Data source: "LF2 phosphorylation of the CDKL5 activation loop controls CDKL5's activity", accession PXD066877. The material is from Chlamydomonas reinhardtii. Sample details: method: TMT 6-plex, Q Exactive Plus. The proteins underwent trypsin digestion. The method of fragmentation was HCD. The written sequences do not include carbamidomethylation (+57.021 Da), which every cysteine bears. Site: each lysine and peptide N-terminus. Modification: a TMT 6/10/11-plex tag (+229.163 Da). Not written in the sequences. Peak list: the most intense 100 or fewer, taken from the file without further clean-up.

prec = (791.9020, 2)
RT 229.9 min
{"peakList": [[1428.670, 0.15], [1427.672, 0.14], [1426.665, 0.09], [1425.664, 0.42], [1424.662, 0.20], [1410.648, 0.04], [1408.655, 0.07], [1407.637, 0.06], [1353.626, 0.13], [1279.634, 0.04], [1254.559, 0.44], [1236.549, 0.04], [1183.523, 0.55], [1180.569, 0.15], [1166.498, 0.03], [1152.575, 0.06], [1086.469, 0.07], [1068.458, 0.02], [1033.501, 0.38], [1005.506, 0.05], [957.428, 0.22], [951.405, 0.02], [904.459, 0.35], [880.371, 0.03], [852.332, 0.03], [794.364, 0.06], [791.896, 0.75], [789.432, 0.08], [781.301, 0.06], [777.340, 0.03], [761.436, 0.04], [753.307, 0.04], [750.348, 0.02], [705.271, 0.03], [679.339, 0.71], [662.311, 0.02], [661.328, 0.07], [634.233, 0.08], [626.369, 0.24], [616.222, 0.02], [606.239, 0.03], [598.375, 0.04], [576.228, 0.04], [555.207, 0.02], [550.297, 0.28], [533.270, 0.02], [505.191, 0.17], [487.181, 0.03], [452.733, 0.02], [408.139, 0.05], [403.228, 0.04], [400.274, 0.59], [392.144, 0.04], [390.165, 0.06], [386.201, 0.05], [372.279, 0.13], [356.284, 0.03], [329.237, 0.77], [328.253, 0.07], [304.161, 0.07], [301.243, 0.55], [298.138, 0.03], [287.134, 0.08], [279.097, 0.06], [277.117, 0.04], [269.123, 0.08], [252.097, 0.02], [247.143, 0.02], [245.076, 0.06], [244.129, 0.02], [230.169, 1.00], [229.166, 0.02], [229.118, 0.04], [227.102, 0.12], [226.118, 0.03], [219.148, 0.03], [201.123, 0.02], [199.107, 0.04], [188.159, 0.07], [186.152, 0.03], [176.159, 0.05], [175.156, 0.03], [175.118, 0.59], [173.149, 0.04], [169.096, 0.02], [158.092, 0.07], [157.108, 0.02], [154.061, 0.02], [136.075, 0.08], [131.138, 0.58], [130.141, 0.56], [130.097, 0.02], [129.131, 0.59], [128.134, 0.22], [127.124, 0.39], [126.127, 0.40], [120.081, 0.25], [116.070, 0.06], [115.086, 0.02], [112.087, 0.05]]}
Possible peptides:
- VAPEYDEFVER: 99%
Monoisotopic mass: 1581.7878 Da
Precursor error: +1.1 ppm
Bond coverage: 10 of 10
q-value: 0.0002
Organism: Chlamydomonas reinhardtii
Fragment assignments: imm. R-NH3 (112.09) | imm. F (120.08) | reporter (126.13) | reporter (127.12) | reporter (128.13) | reporter (129.13) | reporter (130.14) | reporter (131.14) | imm. Y (136.08) | y1-H2O (157.11) | y1-NH3 (158.09) | int(AP) (169.10) | y1 (175.12) | int(PE-CO) (199.11) | int(VE-CO) (201.12) | int(FV-CO) (219.15) | int(PE) (227.10) | int(VE) (229.12) | tag ion (230.17) | int(DE) (245.08) | int(FV) (247.14) | int(EF) (277.12) | int(YD) (279.10) | y2-NH3 (287.13) | int(APE) (298.14) | a1 (301.24) | y2 (304.16) | b1 (329.24) | a2 (372.28) | y3-NH3 (386.20) | int(PEY) (390.17) | int(DEF) (392.14) | b2 (400.27) | y3 (403.23) | int(EYD) (408.14) | int(PEYD) (505.19) | y4-NH3 (533.27) | y4 (550.30) | int(YDEF) (555.21) | a4 (598.38) | b4 (626.37) | int(PEYDE) (634.23) | y5-H2O (661.33) | y5-NH3 (662.31) | y5 (679.34) | a5 (761.44) | y6-NH3 (777.34) | int(PEYDEF) (781.30) | b5 (789.43) | precursor^2 (791.90) | y6 (794.36) | b6 (904.46) | y7 (957.43) | a7 (1005.51) | b7 (1033.50) | y8-H2O (1068.46) | y8 (1086.47) | a8 (1152.58) | y9-NH3 (1166.50) | b8 (1180.57) | y9 (1183.52) | y10-H2O (1236.55) | y10 (1254.56) | b9 (1279.63)